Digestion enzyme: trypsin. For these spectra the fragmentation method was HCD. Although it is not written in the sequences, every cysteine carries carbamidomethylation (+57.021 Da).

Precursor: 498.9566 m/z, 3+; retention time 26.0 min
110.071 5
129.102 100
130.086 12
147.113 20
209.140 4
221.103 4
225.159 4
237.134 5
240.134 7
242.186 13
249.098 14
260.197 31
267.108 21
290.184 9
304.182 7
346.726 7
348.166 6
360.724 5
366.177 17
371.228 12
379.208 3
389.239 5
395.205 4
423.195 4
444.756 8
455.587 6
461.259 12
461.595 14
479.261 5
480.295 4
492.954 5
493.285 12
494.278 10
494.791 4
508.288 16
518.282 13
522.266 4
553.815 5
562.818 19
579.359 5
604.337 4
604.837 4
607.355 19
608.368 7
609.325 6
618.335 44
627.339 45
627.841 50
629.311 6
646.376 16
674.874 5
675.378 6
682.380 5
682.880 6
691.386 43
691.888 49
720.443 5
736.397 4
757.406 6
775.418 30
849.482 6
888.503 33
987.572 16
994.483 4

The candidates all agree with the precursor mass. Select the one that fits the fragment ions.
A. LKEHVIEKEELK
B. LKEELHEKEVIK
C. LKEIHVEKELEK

Answer A: LKEHVIEKEELK. How many b and y ions match? 23 for A, 9 for B and 15 for C.

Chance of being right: 99%
Annotated peaks: y(1) 147.113 | y(2) 260.197 | y(3) 389.239 | y(4) 518.282 | y(5) 646.376 | y(6) 775.418 | y(7) 888.503 | y(7)^2 444.756 | y(8) 987.572 | y(9)^2 562.818 | y(10)^2 627.339 | y(11)^2 691.386 | y(11)^3 461.259 | b(2) 242.186 | b(3) 371.228 | b(4) 508.288 | b(5) 607.355 | b(5)^2 304.182 | b(6) 720.443 | b(6)^2 360.724 | b(7) 849.482 | b(9)^2 553.815 | b(10)^2 618.335 | b(11)^2 674.874 | y(1)-H2O 129.102 | y(1)-NH3 130.086 | y(6)-H2O 757.406 | y(6)-H2O^2 379.208 | y(11)-H2O^2 682.380 | y(11)-NH3^2 682.880 | b(2)-NH3 225.159 | b(10)-H2O^2 609.325 | a(4) 480.295 | a(5) 579.359 | parent-H2O^3 492.954 | HV-CO internal 209.140 | HV internal 237.134 | EH-H2O internal 249.098 | EH internal 267.108 | EHV-H2O internal 348.166 | EHV internal 366.177 | KEH internal 395.205 | EHVI internal 479.261 | immonium H 110.071 | y(11)^3 13C 461.595 | y(10)^2 13C 627.841 | b(11)^2 13C 675.378 | y(11)^2 13C 691.888